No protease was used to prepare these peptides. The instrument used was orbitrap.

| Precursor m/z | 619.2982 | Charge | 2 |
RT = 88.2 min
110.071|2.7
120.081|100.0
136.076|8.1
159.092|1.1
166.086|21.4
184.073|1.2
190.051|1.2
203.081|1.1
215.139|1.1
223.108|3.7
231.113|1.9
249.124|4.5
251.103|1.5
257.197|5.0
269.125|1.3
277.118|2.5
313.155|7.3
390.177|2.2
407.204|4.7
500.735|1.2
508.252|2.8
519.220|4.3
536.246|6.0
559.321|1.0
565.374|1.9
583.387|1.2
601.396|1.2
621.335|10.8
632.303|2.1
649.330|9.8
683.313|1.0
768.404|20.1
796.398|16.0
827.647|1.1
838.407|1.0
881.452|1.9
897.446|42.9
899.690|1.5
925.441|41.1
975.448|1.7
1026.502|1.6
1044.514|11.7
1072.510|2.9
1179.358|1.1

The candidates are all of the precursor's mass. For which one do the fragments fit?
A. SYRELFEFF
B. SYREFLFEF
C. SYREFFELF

A, which is SYRELFEFF. The counts of b and y ions that match are 9 for A, 7 for B and 6 for C.

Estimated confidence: firm, 99%
Fragment matches:
120.081: imm F
136.076: imm Y
166.086: y1
223.108: a2
249.124: int FE-CO
251.103: b2
277.118: int FE
313.155: y2
390.177: b3-NH3
407.204: b3
508.252: a4
519.220: b4-NH3
536.246: b4
621.335: a5
632.303: b5-NH3
649.330: b5
768.404: a6
796.398: b6
897.446: a7
925.441: b7
1044.514: a8
1072.510: b8